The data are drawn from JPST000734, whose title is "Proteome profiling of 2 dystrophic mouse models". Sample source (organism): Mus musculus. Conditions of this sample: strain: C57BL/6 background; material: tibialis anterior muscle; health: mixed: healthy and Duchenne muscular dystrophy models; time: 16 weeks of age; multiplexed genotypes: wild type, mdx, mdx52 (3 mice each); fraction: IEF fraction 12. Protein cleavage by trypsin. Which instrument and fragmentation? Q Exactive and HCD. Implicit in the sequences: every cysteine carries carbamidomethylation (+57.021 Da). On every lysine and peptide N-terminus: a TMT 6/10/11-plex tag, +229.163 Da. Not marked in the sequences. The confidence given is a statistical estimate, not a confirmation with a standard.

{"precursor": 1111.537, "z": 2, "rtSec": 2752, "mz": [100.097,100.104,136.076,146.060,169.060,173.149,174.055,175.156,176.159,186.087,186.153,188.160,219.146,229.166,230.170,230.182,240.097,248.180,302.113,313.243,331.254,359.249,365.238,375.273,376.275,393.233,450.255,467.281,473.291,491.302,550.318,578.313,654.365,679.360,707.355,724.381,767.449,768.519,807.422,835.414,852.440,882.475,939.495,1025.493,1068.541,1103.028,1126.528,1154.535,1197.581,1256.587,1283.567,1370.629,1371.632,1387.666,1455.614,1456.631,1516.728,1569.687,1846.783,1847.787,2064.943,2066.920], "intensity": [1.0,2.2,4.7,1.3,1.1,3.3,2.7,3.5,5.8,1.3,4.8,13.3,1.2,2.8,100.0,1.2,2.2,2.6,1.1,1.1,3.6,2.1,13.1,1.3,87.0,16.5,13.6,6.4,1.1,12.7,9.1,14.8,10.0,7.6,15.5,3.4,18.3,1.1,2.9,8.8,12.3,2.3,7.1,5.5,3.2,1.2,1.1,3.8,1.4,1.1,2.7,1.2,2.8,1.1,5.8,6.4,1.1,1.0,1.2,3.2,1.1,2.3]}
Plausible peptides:
* YGQEQW(+3.99)EEGDLYDK, probability 0.90
Mods: oxidation to kynurenine on W6; Explained intensity: 79%; Bonds covered: 13 of 13; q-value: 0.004; Protein: Titin (Ttn, A2ASS6); Location: 1690-1703; Neutral mass: 2221.059 Da; Stretches of unproven order: none
Peak assignments:
376.275 → y1
491.302 → y2
654.365 → y3
767.449 → y4
882.475 → y5
939.495 → y6
1068.541 → y7
1197.581 → y8
1387.666 → y9
393.233 → b1
450.255 → b2
578.313 → b3
707.355 → b4
835.414 → b5
1025.493 → b6
1154.535 → b7
1283.567 → b8
1455.614 → b10
1846.783 → b13
359.249 → y1-17
473.291 → y2-18
1370.629 → y9-17
365.238 → a1
550.318 → a3
679.360 → a4
807.422 → a5
1126.528 → a7
1103.028 → parent-17^2
186.087 → GQ internal
136.076 → immonium Y
230.170 → intact tag